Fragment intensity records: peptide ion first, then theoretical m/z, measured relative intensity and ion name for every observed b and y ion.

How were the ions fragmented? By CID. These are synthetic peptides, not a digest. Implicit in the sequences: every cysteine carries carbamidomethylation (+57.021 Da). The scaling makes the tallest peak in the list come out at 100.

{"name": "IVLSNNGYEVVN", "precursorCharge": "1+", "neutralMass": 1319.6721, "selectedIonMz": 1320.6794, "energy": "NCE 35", "mz_values": [413.276, 460.240, 527.319, 623.304, 641.362, 680.325, 698.383, 794.368, 861.446, 908.411, 990.489, 995.443, 1089.557, 1108.527, 1188.626, 1207.595], "intensity_values": [1, 1, 1, 1, 3, 2, 1, 4, 6, 5, 18, 11, 67, 15, 100, 1], "assignment": ["b4+", "y4+", "b5+", "y5+", "b6+", "y6+", "b7+", "y7+", "b8+", "y8+", "b9+", "y9+", "b10+", "y10+", "b11+", "y11+"]}

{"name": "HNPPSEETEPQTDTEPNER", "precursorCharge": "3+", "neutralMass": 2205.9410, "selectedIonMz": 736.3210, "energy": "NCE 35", "mz_values": [209.606, 223.611, 252.109, 258.132, 304.162, 322.654, 331.648, 349.162, 396.170, 418.204, 446.215, 446.693, 481.215, 511.215, 515.257, 533.247, 545.244, 559.741, 593.770, 623.770, 644.300, 658.292, 662.289, 674.294, 708.815, 745.348, 773.337, 782.332, 791.332, 837.858, 846.853, 860.374, 881.374, 892.380, 929.901, 952.401, 961.422, 978.427, 1016.922, 1021.422, 1089.481, 1118.475, 1186.533, 1246.533, 1315.576, 1347.581, 1416.624, 1462.608, 1563.656, 1674.709], "intensity_values": [1, 1, 1, 1, 1, 1, 1, 1, 1, 1, 1, 3, 2, 4, 41, 1, 1, 1, 100, 6, 10, 3, 3, 14, 3, 7, 5, 14, 5, 20, 41, 8, 1, 4, 1, 1, 7, 3, 4, 66, 1, 1, 12, 2, 1, 1, 1, 1, 1, 1], "assignment": ["y3++", "b4++", "b2+", "y4++", "y2+", "y5++", "b6++", "b3+", "b7++", "y3+", "b4+", "b8++", "y8++", "b9++", "y4+", "b5+", "y9++", "b10++", "y10++", "b11++", "y5+", "y11++", "b6+", "b12++", "y12++", "y6+", "y13++", "b14++", "b7+", "y14++", "b15++", "y7+", "y15++", "b8+", "y16++", "b17++", "y8+", "y17++", "b18++", "b9+", "y9+", "b10+", "y10+", "b11+", "y11+", "b12+", "y12+", "b13+", "b14+", "y14+"]}

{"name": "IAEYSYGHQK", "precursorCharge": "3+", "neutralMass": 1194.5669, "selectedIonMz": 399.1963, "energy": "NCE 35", "mz_values": [138.089, 147.113, 185.128, 206.619, 235.130, 275.171, 314.171, 316.661, 412.230, 461.209, 469.252, 477.234, 506.230, 525.238, 564.266, 632.315, 719.347, 727.330, 784.351, 882.410, 921.410], "intensity_values": [1, 1, 27, 1, 2, 5, 3, 1, 1, 1, 8, 1, 100, 1, 1, 3, 7, 1, 1, 2, 1], "assignment": ["y2++", "y1+", "b2+", "y3++", "y4++", "y2+", "b3+", "y5++", "y3+", "b8++", "y4+", "b4+", "y8++", "b9++", "b5+", "y5+", "y6+", "b6+", "b7+", "y7+", "b8+"]}

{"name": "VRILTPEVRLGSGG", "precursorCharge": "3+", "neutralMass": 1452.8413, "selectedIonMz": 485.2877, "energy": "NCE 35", "mz_values": [185.134, 220.093, 256.177, 277.114, 292.200, 323.188, 340.726, 369.261, 390.198, 405.248, 436.235, 454.782, 482.345, 486.759, 532.832, 543.301, 546.299, 583.393, 589.374, 599.843, 617.885, 645.368, 661.401, 677.894, 689.912, 774.410, 809.488, 871.463, 908.556, 972.511, 1085.595], "intensity_values": [1, 6, 1, 2, 6, 5, 5, 2, 10, 12, 100, 22, 1, 1, 14, 1, 11, 68, 13, 1, 47, 15, 29, 1, 15, 5, 5, 6, 1, 1, 1], "assignment": ["b3++", "y3+", "b2+", "y4+", "b5++", "y7++", "b6++", "b3+", "y5+", "b7++", "y9++", "b8++", "b4+", "y10++", "b9++", "y11++", "y6+", "b5+", "b10++", "y12++", "b11++", "y7+", "b12++", "y13++", "b13++", "y8+", "b7+", "y9+", "b8+", "y10+", "y11+"]}

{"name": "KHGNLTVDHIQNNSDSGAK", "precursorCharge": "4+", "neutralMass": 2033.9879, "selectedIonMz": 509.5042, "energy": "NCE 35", "mz_values": [147.113, 184.108, 217.791, 218.150, 219.116, 239.119, 266.161, 275.171, 275.658, 282.635, 323.183, 326.182, 334.842, 339.656, 362.203, 372.537, 375.716, 396.678, 415.223, 429.197, 433.230, 437.226, 453.237, 462.220, 477.230, 491.252, 495.902, 501.759, 517.249, 520.262, 533.597, 550.310, 558.301, 558.605, 564.262, 571.611, 585.779, 587.615, 590.619, 606.622, 622.331, 630.301, 636.305, 643.292, 651.357, 678.305, 679.352, 692.826, 736.374, 743.350, 750.426, 779.890, 792.348, 799.892, 837.403, 856.914, 865.453, 880.919, 885.424, 920.407, 1002.512, 1033.491, 1115.596], "intensity_values": [1, 1, 1, 1, 2, 1, 8, 11, 11, 2, 3, 31, 2, 4, 31, 6, 9, 3, 24, 3, 6, 8, 21, 11, 46, 88, 6, 52, 3, 20, 5, 8, 23, 23, 46, 2, 7, 5, 2, 6, 32, 43, 19, 26, 6, 11, 40, 100, 27, 43, 1, 1, 10, 5, 2, 1, 2, 1, 1, 3, 1, 1, 1], "assignment": ["y1+", "b5+++", "b6+++", "y2+", "b4++", "y5++", "b2+", "y3+", "b5++", "y6++", "b3+", "b6++", "b9+++", "y7++", "y4+", "b10+++", "b7++", "y8++", "b11+++", "y12+++", "b8++", "b4+", "b12+++", "y13+++", "y5+", "b13+++", "y14+++", "b9++", "y10++", "b14+++", "y15+++", "b5+", "b10++", "b15+++", "y6+", "y16+++", "y11++", "b16+++", "y17+++", "b17+++", "b11++", "b18+++", "y18+++", "y12++", "b6+", "y7+", "b12++", "y13++", "b13++", "y14++", "b7+", "b14++", "y8+", "y15++", "b15++", "y16++", "b8+", "b16++", "y17++", "y9+", "b9+", "y10+", "b10+"]}

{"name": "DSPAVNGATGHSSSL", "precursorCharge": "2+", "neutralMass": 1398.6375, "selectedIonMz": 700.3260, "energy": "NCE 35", "mz_values": [203.066, 219.134, 300.119, 306.166, 371.156, 380.185, 393.198, 470.225, 504.231, 515.252, 530.257, 584.267, 587.278, 591.263, 599.297, 634.779, 642.813, 688.326, 712.326, 759.363, 813.374, 816.385, 870.395, 930.428, 1007.454, 1029.496, 1094.486, 1100.533, 1181.518, 1197.586, 1268.550, 1284.618], "intensity_values": [1, 1, 1, 1, 5, 1, 1, 8, 1, 8, 2, 4, 7, 3, 67, 23, 100, 7, 2, 2, 2, 9, 1, 22, 2, 20, 1, 1, 4, 1, 1, 1], "assignment": ["b2+", "y2+", "b3+", "y3+", "b4+", "y8++", "y4+", "b5+", "b11++", "y11++", "y5+", "b6+", "y6+", "b13++", "y13++", "b14++", "y14++", "y7+", "b8+", "y8+", "b9+", "y9+", "b10+", "y10+", "b11+", "y11+", "b12+", "y12+", "b13+", "y13+", "b14+", "y14+"]}

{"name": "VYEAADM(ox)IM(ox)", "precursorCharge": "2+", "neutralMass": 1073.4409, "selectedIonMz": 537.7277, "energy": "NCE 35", "mz_values": [166.053, 263.139, 279.137, 392.182, 426.173, 463.219, 534.256, 541.200, 612.237, 649.283, 683.274, 796.318, 812.316, 909.402, 975.380], "intensity_values": [44, 72, 70, 55, 43, 75, 1, 1, 46, 42, 88, 35, 52, 100, 1], "assignment": ["y1+", "b2+", "y2+", "b3+", "y3+", "b4+", "b5+", "y4+", "y5+", "b6+", "y6+", "b7+", "y7+", "b8+", "y8+"]}

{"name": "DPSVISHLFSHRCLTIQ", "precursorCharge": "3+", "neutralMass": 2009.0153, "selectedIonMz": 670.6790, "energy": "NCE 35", "mz_values": [213.087, 260.160, 300.119, 361.208, 368.685, 399.187, 464.245, 474.292, 507.761, 512.271, 542.277, 581.295, 610.807, 634.323, 688.857, 706.367, 736.362, 749.883, 768.872, 790.424, 806.425, 825.414, 849.446, 855.959, 875.938, 899.475, 927.483, 932.480, 948.001, 996.515, 1014.515, 1083.547, 1161.583, 1220.606, 1274.667, 1649.822], "intensity_values": [1, 1, 1, 1, 1, 2, 1, 1, 1, 2, 2, 1, 4, 6, 1, 3, 3, 13, 5, 3, 39, 8, 3, 19, 11, 10, 2, 100, 3, 1, 1, 1, 1, 1, 1, 1], "assignment": ["b2+", "y2+", "b3+", "y3+", "b7++", "b4+", "y7++", "y4+", "y8++", "b5+", "b10++", "y9++", "b11++", "y5+", "b12++", "y11++", "b7+", "y12++", "b13++", "y6+", "y13++", "b14++", "b8+", "y14++", "b15++", "y15++", "y7+", "b16++", "y16++", "b9+", "y8+", "b10+", "y9+", "b11+", "y10+", "b14+"]}

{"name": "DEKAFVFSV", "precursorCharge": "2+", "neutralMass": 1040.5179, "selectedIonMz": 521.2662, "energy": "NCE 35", "mz_values": [205.118, 245.077, 296.142, 345.676, 352.187, 373.172, 399.231, 419.211, 444.209, 451.255, 462.727, 591.277, 598.324, 669.361, 690.346, 797.456, 837.414, 924.446, 926.498], "intensity_values": [45, 10, 1, 1, 61, 6, 1, 7, 13, 26, 64, 42, 12, 10, 100, 25, 77, 34, 1], "assignment": ["y2+", "b2+", "b5++", "b6++", "y3+", "b3+", "y7++", "b7++", "b4+", "y4+", "b8++", "b5+", "y5+", "y6+", "b6+", "y7+", "b7+", "b8+", "y8+"]}

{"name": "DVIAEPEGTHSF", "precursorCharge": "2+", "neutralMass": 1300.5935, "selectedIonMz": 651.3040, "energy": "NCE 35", "mz_values": [215.103, 253.118, 328.187, 339.148, 387.674, 390.177, 399.224, 452.196, 487.714, 491.225, 525.249, 528.266, 544.256, 548.246, 568.765, 593.791, 625.319, 677.289, 754.362, 774.342, 811.383, 903.384, 912.431, 974.421, 1049.490, 1087.505, 1136.522], "intensity_values": [9, 1, 20, 1, 2, 2, 17, 2, 1, 1, 1, 45, 54, 5, 5, 1, 1, 1, 3, 100, 1, 29, 2, 41, 2, 9, 1], "assignment": ["b2+", "y2+", "b3+", "y6++", "y7++", "y3+", "b4+", "y8++", "y9++", "y4+", "b10++", "b5+", "y10++", "y5+", "b11++", "y11++", "b6+", "y6+", "b7+", "y7+", "b8+", "y8+", "b9+", "y9+", "b10+", "y10+", "b11+"]}

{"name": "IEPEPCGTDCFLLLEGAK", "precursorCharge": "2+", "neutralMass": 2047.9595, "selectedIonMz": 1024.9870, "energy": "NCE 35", "mz_values": [340.187, 404.214, 469.229, 517.298, 566.282, 583.300, 630.382, 726.313, 742.350, 743.466, 783.334, 790.876, 855.397, 884.382, 890.535, 903.924, 968.445, 999.409, 1050.565, 1159.439, 1165.592, 1266.640, 1306.508, 1323.661, 1419.592, 1483.692, 1532.676, 1580.745, 1645.760, 1709.787, 1774.803, 1806.840, 1831.824, 1902.861], "intensity_values": [1, 1, 1, 1, 1, 1, 1, 1, 1, 1, 1, 33, 1, 1, 1, 100, 1, 1, 2, 1, 1, 1, 1, 2, 1, 1, 1, 8, 1, 1, 1, 1, 1, 1], "assignment": ["b3+", "y4+", "b4+", "y5+", "b5+", "y10++", "y6+", "b6+", "y13++", "y7+", "b7+", "y14++", "y15++", "b8+", "y8+", "y16++", "y17++", "b9+", "y9+", "b10+", "y10+", "y11+", "b11+", "y12+", "b12+", "y13+", "b13+", "y14+", "b14+", "y15+", "b15+", "y16+", "b16+", "b17+"]}

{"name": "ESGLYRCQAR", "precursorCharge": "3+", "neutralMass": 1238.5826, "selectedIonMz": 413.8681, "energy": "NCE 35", "mz_values": [175.119, 187.611, 217.082, 246.156, 267.626, 274.103, 345.677, 374.215, 387.187, 427.208, 483.751, 497.724, 512.261, 533.243, 534.245, 550.251, 555.777, 690.346, 706.352, 966.494], "intensity_values": [1, 1, 1, 2, 1, 1, 36, 2, 1, 100, 2, 1, 10, 3, 4, 1, 1, 1, 1, 1], "assignment": ["y1+", "y3++", "b2+", "y2+", "y4++", "b3+", "y5++", "y3+", "b4+", "y6++", "y7++", "b8++", "y8++", "b9++", "y4+", "b5+", "y9++", "y5+", "b6+", "y7+"]}

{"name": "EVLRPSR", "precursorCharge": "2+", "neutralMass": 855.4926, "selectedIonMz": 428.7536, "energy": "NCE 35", "mz_values": [175.119, 229.118, 249.655, 258.156, 262.151, 298.182, 314.698, 342.202, 359.204, 364.232, 498.303, 515.305, 595.356, 628.389, 682.388, 727.457], "intensity_values": [24, 10, 3, 5, 2, 2, 10, 19, 91, 100, 45, 4, 2, 5, 22, 3], "assignment": ["y1+", "b2+", "b4++", "y4++", "y2+", "b5++", "y5++", "b3+", "y3+", "y6++", "b4+", "y4+", "b5+", "y5+", "b6+", "y6+"]}

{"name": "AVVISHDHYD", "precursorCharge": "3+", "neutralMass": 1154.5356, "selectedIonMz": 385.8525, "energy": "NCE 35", "mz_values": [134.045, 171.113, 270.181, 275.101, 297.108, 304.182, 343.630, 430.225, 443.688, 470.297, 493.222, 511.756, 542.757, 549.194, 607.356, 686.253, 773.285, 859.442, 886.369], "intensity_values": [1, 8, 1, 1, 1, 1, 1, 1, 6, 1, 100, 1, 2, 1, 1, 1, 1, 1, 1], "assignment": ["y1+", "b2+", "b3+", "y4++", "y2+", "b6++", "y5++", "b8++", "y7++", "b5+", "y8++", "b9++", "y9++", "y4+", "b6+", "y5+", "y6+", "b8+", "y7+"]}